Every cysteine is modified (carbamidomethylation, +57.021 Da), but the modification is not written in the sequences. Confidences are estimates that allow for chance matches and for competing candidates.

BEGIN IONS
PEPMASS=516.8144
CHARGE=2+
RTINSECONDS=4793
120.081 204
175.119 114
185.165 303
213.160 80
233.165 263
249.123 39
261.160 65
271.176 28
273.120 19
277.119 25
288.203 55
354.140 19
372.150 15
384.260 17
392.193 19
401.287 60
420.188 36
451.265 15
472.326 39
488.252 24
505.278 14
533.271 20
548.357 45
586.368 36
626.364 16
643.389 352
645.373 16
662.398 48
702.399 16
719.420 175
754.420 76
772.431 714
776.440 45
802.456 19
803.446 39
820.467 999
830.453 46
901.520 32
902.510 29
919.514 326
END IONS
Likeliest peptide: IVTGNFILR
Certainty: high
Modifications: none
Elemental formula: C48H81N13O12
Calculated monoisotopic mass: 1031.6128 Da
Precursor mass error: +1.4 ppm
Matched intensity: 59%
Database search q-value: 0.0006
Organism: Homo sapiens
Measured neutral mass: 1031.614 Da
Labelled peaks: 120.081 = F immonium, 175.119 = y(1), 185.165 = a(2), 213.160 = b(2), 233.165 = int. FI-CO, 261.160 = int. FI, 271.176 = y(2)-NH3, 273.120 = int. TGN, 288.203 = y(2), 384.260 = y(3)-NH3, 401.287 = y(3), 420.188 = int. TGNF, 451.265 = y(8)-H2O^2, 548.357 = y(4), 645.373 = y(5)-NH3, 662.398 = y(5), 702.399 = y(6)-NH3, 719.420 = y(6), 802.456 = y(7)-H2O, 803.446 = y(7)-NH3, 820.467 = y(7), 901.520 = y(8)-H2O, 902.510 = y(8)-NH3

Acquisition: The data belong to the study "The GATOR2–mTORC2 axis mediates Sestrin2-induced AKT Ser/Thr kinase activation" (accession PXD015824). Taxonomy: Homo sapiens. Experimental condition: strain: HepG2; material: cell lysate; extract: anti-Flag pull-down; time: 24 h after adenovirus. Proteins were cut into peptides with trypsin. Instrument = Orbitrap Fusion; fragmentation = HCD.